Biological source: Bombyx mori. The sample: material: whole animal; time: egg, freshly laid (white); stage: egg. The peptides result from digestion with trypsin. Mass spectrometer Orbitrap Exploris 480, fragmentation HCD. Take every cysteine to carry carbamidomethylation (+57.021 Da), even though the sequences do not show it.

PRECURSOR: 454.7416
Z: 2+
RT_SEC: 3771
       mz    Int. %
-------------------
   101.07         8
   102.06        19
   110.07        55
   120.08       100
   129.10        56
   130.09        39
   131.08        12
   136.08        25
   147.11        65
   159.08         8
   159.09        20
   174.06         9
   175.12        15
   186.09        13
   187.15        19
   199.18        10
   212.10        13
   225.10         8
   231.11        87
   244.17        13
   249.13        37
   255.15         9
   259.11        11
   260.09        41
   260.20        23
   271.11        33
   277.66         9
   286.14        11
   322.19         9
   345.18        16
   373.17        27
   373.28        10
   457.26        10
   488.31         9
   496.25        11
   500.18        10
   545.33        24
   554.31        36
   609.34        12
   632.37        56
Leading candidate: EFSGDLIK (99%)
Monoisotopic mass: 907.4651 Da
Precursor error: +3.9 ppm
Cleavages seen: 5 of 7
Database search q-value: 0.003
Neutral mass: 907.469 Da
Residues whose order the peaks leave open: E1-F2, D5-L6
Ions assigned:
y1	147.11
y2	260.20
y4	488.31
y5	545.33
y6	632.37
y1-18	129.10
y1-17	130.09
b2-18	259.11
a1	102.06
a2	249.13
internal-SGD	260.09
internal-GDL	286.14
internal-SGDL	373.17
immonium F	120.08